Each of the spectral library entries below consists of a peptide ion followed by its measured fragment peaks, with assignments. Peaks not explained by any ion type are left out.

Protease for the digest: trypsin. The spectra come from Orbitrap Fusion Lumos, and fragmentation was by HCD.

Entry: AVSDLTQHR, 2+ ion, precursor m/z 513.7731
110.071 152 immonium H
143.119 499 a2
171.113 196 b2
175.119 80 y1
312.179 72 y2
428.718 351 y7²⁺
478.254 150 y8²⁺
541.287 183 y4
654.367 127 y5
769.402 143 y6
838.414 87 y7-H2O
856.430 999 y7
Conf.: confident

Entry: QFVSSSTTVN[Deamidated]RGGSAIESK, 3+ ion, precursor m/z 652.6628
129.102 105 y1-H2O
147.113 55 y1
234.145 191 y2
248.139 190 a2
258.120 66 b2-H2O
276.135 104 b2
358.177 114 b3-NH3
363.191 81 y3
445.208 83 b4-NH3
510.259 113 y10²⁺
547.302 72 y5
646.661 999 precursor-H2O³⁺
660.843 87 y13²⁺
704.360 231 y14²⁺
747.875 406 y15²⁺
791.393 966 y16²⁺
840.926 437 y17²⁺
852.919 86 b17-H2O²⁺
904.478 84 y9
905.468 72 y18-H2O²⁺
Conf.: fairly confident